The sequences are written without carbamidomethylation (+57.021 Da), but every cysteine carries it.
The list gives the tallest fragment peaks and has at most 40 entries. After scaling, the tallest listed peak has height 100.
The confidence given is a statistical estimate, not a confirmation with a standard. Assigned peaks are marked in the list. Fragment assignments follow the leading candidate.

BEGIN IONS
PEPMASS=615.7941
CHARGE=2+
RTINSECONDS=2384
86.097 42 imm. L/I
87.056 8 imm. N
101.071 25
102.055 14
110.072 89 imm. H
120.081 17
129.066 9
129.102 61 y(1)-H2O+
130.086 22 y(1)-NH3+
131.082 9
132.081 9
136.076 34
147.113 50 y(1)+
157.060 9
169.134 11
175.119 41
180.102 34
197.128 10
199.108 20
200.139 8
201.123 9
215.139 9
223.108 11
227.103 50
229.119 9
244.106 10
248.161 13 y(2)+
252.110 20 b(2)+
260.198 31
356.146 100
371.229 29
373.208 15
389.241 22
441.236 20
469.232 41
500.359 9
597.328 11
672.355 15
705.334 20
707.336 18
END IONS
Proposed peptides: {"HNMIGDVDTTK": "90%"}
Calculated mass: 1229.5710 Da
Precursor mass error: +2.1 ppm
Bonds covered: 3 of 10
Protein match: Lipase_3 domain-containing protein (CELE_W06B4.1, Q23196)
Organism: Caenorhabditis elegans
Neutral mass: 1229.574 Da

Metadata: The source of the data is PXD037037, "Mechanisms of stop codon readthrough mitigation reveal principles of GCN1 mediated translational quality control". Organisms in this study: Caenorhabditis elegans and Homo sapiens. Peptides were generated by digestion with trypsin. Measured on Q Exactive HF (HCD).